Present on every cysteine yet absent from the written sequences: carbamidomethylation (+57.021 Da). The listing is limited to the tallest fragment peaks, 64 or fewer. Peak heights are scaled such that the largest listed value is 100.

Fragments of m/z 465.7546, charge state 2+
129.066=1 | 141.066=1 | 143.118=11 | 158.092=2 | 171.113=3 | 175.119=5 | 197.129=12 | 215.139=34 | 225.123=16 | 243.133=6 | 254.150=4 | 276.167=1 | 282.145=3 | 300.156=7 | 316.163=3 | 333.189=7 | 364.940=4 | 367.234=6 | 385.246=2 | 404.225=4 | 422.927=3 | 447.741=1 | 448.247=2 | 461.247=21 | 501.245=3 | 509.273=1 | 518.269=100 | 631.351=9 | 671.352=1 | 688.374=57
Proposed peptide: ELGLGGAGTR
How sure: 0.99
PTMs: none
Molecular formula: C38H67N13O14
Precursor mass error: +1.7 ppm
Source protein: Nuclear protein AMMECR1 (AMMECR1, Q9Y4X0)
Protein's organism: Homo sapiens
Measured neutral mass: 929.495 Da
Peak labels: 175.119 -> y1; 276.167 -> y2; 333.189 -> y3; 404.225 -> y4; 461.247 -> y5; 518.269 -> y6; 631.351 -> y7; 688.374 -> y8; 243.133 -> b2; 300.156 -> b3; 158.092 -> y1-NH3; 316.163 -> y3-NH3; 501.245 -> y6-NH3; 671.352 -> y8-NH3; 225.123 -> b2-H2O; 282.145 -> b3-H2O; 509.273 -> b6-H2O; 215.139 -> a2; 129.066 -> int(GA); 143.118 -> int(LG-CO); 171.113 -> int(LG)

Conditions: Material from Homo sapiens was analysed. Fragmentation | HCD.